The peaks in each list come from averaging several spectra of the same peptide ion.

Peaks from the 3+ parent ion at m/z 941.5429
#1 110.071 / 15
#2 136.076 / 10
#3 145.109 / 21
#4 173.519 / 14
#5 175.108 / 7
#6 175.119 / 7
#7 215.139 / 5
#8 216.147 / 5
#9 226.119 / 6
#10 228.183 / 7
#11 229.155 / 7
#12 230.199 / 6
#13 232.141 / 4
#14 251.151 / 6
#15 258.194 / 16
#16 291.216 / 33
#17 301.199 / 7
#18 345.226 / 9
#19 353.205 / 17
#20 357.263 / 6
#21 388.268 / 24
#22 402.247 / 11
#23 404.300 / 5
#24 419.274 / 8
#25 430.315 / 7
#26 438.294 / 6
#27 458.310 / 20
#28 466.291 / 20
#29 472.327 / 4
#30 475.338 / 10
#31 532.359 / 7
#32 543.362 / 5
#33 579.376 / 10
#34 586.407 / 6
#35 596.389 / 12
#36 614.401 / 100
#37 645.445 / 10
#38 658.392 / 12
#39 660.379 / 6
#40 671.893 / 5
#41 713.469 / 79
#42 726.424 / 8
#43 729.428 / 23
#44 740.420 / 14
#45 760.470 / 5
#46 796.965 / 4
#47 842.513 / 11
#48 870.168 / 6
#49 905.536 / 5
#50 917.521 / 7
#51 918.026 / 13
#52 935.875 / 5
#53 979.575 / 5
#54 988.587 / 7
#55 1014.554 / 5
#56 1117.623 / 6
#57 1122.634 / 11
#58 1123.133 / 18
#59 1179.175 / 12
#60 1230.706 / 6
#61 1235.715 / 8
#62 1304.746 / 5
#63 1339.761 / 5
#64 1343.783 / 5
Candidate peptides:
1) [+144.1021]-AHLLSAEFGK[+144.1021]HLLEVEDLLQK[+144.1021], 99%
Modifications: an iTRAQ 4-plex tag on the N-terminus, an iTRAQ 4-plex tag on K10 and an iTRAQ 4-plex tag on K21
Chemical formula: C121[13C]9H212N31[15N]3O35
Theoretical neutral mass: 2821.6067 Da
Matched intensity: 37%
Stretches of unproven order: S5-F8, G9-K10, V15-E16
Explained peaks:
m/z 291.22: y1
m/z 419.27: y2
m/z 532.36: y3
m/z 645.45: y4
m/z 760.47: y5
m/z 988.59: y7
m/z 1117.62: y8
m/z 1230.71: y9
m/z 1343.78: y10
m/z 905.54: y13^2
m/z 1122.63: y17^2
m/z 1179.18: y18^2
m/z 1235.72: y19^2
m/z 216.15: b1
m/z 353.21: b2
m/z 466.29: b3
m/z 579.38: b4
m/z 671.89: b10^2
m/z 740.42: b11^2
m/z 796.97: b12^2
m/z 918.03: b14^2
m/z 402.25: y2-NH3
m/z 438.29: a3
m/z 935.88: parent-NH3^3
m/z 110.07: H immonium
m/z 145.11: whole tag
m/z 1123.13: y17^2 iso1

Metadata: Sample organism: Plasmodium falciparum. Fragmentation method: HCD.